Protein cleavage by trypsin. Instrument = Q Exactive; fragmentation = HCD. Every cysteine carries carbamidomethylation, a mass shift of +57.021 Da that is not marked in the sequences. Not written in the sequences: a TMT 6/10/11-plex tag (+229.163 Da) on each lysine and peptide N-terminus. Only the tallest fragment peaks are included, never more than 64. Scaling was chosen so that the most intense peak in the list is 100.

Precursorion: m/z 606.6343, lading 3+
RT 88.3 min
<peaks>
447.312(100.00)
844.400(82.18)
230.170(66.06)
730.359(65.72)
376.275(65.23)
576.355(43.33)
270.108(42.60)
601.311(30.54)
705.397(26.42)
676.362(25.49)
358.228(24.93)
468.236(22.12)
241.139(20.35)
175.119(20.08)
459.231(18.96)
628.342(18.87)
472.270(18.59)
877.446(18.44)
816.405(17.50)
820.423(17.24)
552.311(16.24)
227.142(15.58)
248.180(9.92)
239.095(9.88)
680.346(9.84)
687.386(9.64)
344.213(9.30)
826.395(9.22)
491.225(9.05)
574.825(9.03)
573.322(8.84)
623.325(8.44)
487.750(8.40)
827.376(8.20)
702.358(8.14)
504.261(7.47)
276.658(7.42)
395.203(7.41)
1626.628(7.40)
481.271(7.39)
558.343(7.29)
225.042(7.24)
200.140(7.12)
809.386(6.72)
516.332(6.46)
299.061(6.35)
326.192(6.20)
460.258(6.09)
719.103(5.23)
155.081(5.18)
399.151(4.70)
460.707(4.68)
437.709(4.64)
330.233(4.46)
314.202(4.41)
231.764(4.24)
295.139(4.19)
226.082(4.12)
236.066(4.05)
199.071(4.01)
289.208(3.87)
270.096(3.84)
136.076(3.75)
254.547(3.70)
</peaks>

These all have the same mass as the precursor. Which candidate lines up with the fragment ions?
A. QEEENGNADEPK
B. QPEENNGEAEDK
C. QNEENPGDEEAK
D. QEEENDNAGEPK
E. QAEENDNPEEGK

C; QNEENPGDEEAK. How many b and y ions match? 2 for A, 4 for B, 12 for C, 2 for D and 2 for E.

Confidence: 0.99
What each peak is: 155.081 int. PG | 230.170 intact tag | 270.108 int. PGD | 330.233 a1+ | 358.228 b1+ | 376.275 y1+ | 399.151 int. PGDE | 447.312 y2+ | 472.270 b2+ | 487.750 y7++ | 558.343 y3-H2O+ | 573.322 a3+ | 576.355 y3+ | 601.311 b3+ | 687.386 y4-H2O+ | 702.358 a4+ | 705.397 y4+ | 730.359 b4+ | 816.405 a5+ | 820.423 y5+ | 826.395 b5-H2O+ | 827.376 b5-NH3+ | 844.400 b5+ | 877.446 y6+